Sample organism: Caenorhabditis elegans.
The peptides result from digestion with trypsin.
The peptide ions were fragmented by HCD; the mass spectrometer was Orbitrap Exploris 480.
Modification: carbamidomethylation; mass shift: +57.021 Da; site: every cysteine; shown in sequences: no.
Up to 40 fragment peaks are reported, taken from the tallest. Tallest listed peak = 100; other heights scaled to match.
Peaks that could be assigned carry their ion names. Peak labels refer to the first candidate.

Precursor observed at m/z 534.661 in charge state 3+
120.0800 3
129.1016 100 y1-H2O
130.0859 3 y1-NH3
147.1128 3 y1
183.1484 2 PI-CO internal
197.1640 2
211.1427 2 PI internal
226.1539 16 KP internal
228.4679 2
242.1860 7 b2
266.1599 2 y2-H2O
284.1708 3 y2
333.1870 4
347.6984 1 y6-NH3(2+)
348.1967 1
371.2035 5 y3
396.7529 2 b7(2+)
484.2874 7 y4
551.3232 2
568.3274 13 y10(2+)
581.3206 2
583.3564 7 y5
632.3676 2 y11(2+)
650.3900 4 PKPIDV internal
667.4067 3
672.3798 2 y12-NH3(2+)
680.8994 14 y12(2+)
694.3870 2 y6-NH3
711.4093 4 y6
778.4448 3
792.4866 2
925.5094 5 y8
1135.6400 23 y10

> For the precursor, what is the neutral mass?
The calculation (m/z − 1.00728) × 3 returns 1600.961 Da.

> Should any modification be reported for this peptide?
No.

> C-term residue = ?
Lysine, i.e. K.

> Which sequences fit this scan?
LKPKPIDVQVISHK, probability 99%

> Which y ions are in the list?
y1, y2, y3, y4, y5, y6, y8, y10, y11 and y12.